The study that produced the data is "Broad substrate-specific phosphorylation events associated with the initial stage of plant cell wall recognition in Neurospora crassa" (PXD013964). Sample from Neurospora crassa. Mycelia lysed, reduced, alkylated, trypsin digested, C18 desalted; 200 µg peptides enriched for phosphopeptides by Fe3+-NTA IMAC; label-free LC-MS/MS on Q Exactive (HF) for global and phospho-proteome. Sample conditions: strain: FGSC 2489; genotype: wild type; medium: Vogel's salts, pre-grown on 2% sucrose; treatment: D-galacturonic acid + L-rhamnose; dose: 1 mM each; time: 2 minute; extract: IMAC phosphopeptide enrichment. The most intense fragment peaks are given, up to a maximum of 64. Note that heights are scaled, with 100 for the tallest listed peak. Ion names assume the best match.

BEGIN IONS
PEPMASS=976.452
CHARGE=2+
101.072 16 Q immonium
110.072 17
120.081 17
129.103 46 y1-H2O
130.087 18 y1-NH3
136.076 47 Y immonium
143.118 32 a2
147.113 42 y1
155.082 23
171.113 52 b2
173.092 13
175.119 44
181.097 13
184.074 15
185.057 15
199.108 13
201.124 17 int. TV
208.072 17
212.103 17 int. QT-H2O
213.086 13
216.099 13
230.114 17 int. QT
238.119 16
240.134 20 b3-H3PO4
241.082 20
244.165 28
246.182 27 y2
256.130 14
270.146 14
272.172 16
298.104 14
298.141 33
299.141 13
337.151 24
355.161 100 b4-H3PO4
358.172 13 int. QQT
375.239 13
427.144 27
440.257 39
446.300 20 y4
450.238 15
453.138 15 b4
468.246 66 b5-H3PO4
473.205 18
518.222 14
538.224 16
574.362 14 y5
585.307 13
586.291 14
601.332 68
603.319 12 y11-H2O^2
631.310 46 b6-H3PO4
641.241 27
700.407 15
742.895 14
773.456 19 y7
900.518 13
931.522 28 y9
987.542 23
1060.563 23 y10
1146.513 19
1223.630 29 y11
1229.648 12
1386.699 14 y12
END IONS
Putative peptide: GLS(+79.97)DLYYESAAQQTVVK - secure
Modifications: phosphorylation on S3
Chemical formula: C83H131N20O32P
Calculated monoisotopic mass: 1950.8976 Da
Intensity explained: 50%
Backbone bonds with an ion: 11 of 16
Measured neutral mass: 1950.889 Da